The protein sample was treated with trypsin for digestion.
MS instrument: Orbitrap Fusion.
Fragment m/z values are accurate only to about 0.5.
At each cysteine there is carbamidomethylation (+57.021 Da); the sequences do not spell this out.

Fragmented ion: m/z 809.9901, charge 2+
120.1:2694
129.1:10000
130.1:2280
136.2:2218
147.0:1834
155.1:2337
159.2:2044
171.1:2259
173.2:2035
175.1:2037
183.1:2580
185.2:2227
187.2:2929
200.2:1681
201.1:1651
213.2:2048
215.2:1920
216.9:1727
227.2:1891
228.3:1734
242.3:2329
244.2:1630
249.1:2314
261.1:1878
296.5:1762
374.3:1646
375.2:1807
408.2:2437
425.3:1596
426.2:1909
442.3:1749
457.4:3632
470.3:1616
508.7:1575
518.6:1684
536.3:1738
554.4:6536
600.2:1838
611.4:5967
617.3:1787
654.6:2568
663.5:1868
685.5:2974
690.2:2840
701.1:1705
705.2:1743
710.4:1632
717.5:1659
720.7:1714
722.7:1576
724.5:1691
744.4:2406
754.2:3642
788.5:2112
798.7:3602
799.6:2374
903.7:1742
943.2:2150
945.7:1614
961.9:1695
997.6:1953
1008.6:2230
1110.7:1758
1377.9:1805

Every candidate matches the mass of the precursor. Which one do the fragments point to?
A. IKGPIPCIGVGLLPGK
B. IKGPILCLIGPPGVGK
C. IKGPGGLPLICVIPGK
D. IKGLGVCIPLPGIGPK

B fits best. Totals of matched b and y ions: 5 for A, 10 for B, 4 for C and 4 for D.

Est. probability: 99%
Peak annotations: 129.1 (y_1-H2O) | 147.0 (y_1) | 187.2 (y_2-NH3) | 242.3 (b_2) | 457.4 (y_5) | 536.3 (y_6-H2O) | 554.4 (y_6) | 611.4 (y_7) | 724.5 (y_8) | 997.6 (y_10) | 1008.6 (b_9) | 1110.7 (y_11) | 1377.9 (y_14)